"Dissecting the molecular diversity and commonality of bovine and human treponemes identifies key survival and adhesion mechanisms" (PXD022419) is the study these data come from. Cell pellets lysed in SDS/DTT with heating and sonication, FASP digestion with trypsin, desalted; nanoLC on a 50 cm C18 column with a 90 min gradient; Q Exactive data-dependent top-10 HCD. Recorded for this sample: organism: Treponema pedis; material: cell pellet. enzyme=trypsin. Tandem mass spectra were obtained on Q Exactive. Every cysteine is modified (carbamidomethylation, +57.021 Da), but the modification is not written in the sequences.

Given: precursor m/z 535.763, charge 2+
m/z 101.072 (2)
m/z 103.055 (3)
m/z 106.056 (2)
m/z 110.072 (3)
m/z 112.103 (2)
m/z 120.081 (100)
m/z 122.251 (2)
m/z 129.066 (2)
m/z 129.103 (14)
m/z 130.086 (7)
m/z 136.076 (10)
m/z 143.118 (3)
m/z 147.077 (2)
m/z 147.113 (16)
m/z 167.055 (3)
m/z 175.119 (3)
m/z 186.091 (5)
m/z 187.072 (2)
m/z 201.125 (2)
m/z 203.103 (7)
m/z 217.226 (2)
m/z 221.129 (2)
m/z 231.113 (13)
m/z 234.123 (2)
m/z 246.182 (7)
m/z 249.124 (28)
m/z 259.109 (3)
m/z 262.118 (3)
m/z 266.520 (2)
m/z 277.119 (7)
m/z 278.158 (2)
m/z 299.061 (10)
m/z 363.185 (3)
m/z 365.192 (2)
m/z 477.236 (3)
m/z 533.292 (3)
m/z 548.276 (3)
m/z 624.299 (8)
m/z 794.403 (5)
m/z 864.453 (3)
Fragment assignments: 120.081: immonium F; 249.124: a2; 147.113: y1; 129.103: y1-H2O; 130.086: y1-NH3; 277.119: b2; 246.182: y2; 794.403: y7; 533.292: y5; 259.109: b2-H2O; 262.118: internal FN; 234.123: internal FN-CO; 187.072: internal GE
Putative IDs:
- EFNFTGEVK - 95%
PTMs: none
Elemental formula: C49H71N11O16
Calculated mass: 1069.5080 Da
Share of listed intensity explained: 66%
Bond coverage: 4 of 8
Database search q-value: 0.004
Order not shown by the fragments: E1-F2, N3-F4, T5-E7